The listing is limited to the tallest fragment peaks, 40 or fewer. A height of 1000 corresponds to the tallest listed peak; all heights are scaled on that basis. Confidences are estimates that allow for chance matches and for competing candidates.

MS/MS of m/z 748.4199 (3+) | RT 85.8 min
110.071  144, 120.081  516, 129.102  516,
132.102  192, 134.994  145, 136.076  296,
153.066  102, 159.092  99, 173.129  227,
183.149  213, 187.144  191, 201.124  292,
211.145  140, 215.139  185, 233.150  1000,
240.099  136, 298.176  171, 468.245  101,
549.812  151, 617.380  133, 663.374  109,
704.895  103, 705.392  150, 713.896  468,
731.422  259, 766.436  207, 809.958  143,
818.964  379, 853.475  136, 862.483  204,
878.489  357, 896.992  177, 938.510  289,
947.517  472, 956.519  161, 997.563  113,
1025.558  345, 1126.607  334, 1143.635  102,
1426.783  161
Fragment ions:
- 132.102: y1+ +L
- 233.150: y2+ +T
- 617.380: b5+
- 731.422: b6+ +N
- 878.489: b7+ +F
- 1025.558: b8+ +F
- 1126.607: b9+ +T
- 663.374: b11++ +KA
- 1426.783: b12+ +T
- 713.896: b12++
- 818.964: b14++ +PL
- 862.483: b15++ +S
- 956.519: b17++ +ST
- 215.139: y2-H2O+
- 704.895: b12-H2O++
- 809.958: b14-H2O++
- 853.475: b15-H2O++
- 896.992: b16-H2O++
- 947.517: b17-H2O++
- 997.563: a8+
- 173.129: int. LS-CO
- 183.149: int. PL-CO
- 201.124: int. LS
- 211.145: int. PL
- 298.176: int. PLS
- 120.081: imm. F
- 136.076: imm. Y
- 705.392: b12-H2O++ 13C
Best match: ALRYLNFFTKATPLSSTVTL (confidence 0.99)
PTMs: none
Formula: C105H167N25O29
Monoisotopic mass: 2242.2362 Da
Error: +0.8 ppm
Intensity explained: 77%
Neutral mass: 2242.238 Da
Stretches of unproven order: A1-L5, K10-A11, P13-L14, S16-T17

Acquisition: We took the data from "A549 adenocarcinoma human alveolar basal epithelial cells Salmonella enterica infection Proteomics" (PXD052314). Species in the dataset: Escherichia coli and Homo sapiens. The study asks whether proteasome-derived peptides act as antimicrobial defense peptides and how proteasome composition changes during bacterial infection. A549 lung epithelial cells were infected with Salmonella enterica for 1 or 4 hours in triplicate and analysed by whole-cell shotgun proteomics, peptidomics of proteasome-derived peptides (MAPP) and proteasome pull-down proteomics. Recorded for this sample: strain: A549; material: cells. Proteolytic digestion was not part of the sample preparation. For these measurements the instrument was Orbitrap Exploris 480 and fragmentation was done by HCD.